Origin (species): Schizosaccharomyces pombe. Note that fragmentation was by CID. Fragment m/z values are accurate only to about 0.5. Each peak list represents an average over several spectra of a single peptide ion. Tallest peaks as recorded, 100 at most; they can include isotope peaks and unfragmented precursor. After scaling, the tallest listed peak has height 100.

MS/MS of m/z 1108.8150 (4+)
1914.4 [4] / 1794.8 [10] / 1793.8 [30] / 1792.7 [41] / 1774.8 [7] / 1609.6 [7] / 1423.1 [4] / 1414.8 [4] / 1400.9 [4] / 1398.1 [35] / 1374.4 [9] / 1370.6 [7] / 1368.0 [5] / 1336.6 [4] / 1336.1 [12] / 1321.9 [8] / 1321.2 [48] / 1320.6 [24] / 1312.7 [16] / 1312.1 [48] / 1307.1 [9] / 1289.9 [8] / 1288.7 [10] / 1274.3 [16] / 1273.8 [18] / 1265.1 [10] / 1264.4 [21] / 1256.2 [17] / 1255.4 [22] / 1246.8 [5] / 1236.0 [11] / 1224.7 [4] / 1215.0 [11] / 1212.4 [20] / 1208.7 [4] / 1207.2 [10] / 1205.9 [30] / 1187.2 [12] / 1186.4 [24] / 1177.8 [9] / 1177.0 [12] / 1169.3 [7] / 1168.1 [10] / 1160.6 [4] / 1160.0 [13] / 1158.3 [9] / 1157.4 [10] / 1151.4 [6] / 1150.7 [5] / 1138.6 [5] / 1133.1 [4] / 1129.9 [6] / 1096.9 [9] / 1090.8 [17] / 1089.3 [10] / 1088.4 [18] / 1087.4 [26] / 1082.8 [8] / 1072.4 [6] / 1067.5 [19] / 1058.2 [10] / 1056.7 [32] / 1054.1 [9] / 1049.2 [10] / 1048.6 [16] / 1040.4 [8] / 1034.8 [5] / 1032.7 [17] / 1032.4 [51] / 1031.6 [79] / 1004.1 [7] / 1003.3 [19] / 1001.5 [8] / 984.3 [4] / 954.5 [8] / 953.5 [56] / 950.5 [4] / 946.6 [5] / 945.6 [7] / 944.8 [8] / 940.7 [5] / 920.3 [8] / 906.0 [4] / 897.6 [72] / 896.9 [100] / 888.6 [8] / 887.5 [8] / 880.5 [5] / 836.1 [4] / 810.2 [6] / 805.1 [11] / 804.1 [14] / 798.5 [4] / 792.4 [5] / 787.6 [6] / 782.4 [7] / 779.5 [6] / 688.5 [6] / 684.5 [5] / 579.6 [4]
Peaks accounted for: [(688.5, "y6"), (782.4, "b8-NH3"), (787.6, "y7"), (896.9, "y16 2+"), (953.5, "y17 2+"), (1001.5, "y9"), (1003.3, "y18 2+"), (1031.6, "y19 2+"), (1054.1, "y30 3+"), (1072.4, "y10"), (1150.7, "b22 2+"), (1160.0, "y22 2+"), (1186.4, "b23 2+"), (1205.9, "b24-H2O 2+"), (1215.0, "b24 2+"), (1264.4, "b25 2+"), (1273.8, "b12 or y36 3+"), (1288.7, "y25 2+"), (1312.1, "b26-H2O 2+ or b26-NH3 2+"), (1320.6, "b26 2+"), (1370.6, "b13-H2O"), (1374.4, "y39 3+"), (1398.1, "y40 3+"), (1774.8, "y16-H2O"), (1792.7, "y16"), (1793.8, "y16 isotope")]
Candidates, best first:
1. QIADSVNAYLVVDM[Oxidation]AHISGLVSAGVIPSPFEYADVVTTTTHK [0.90]
Modified residues: oxidation on M14; Molecular formula: C198H311N49O64S; Theoretical neutral mass: 4431.2308 Da; Share of listed intensity explained: 43%; Bonds covered: 14 of 41; From protein: Probable serine hydroxymethyltransferase, cytosolic (SPAC24C9.12c, O13972); Position in protein: 202-243; Stretches of unproven order: Q1-I2, D4-V12, D13-I17, S18-L20, V21-S22, P27-Y32, D34-V35, T37-K42